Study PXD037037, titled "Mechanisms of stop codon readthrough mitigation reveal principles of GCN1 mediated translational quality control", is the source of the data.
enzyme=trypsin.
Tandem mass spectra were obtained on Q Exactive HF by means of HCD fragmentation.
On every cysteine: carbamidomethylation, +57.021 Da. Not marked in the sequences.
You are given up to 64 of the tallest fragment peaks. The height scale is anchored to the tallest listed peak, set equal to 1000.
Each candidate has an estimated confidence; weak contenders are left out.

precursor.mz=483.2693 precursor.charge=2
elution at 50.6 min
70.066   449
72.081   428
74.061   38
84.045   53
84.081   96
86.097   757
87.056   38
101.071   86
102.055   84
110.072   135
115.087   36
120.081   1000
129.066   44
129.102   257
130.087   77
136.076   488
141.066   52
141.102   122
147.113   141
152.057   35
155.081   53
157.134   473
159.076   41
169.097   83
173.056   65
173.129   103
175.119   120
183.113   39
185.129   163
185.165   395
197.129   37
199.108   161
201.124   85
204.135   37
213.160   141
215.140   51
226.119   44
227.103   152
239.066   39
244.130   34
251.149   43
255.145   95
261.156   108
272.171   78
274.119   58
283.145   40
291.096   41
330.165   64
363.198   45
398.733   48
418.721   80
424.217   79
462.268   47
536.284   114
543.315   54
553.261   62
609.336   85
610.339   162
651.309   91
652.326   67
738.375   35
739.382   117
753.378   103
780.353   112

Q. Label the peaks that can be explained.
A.
ion	m/z
y_1 +K	147.113
y_2 +N	261.156
y_3 +Y	424.217
y_4 +E	553.261
y_5 +V	652.326
y_6 +T	753.378
b_2 +VL	213.160
y_1-H2O	129.102
y_1-NH3	130.087
y_2-NH3	244.130
a_2	185.165
internal TVE	330.165
imm V	72.081
imm T	74.061
imm E-H2O	84.045
imm K-NH3	84.081
imm L/I	86.097
imm N	87.056
imm E	102.055
imm Y	136.076

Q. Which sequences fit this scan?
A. VLTVEYNK
Certainty: almost certain

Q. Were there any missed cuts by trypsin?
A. No, none.

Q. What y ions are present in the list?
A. y1, y2, y3, y4, y5 and y6.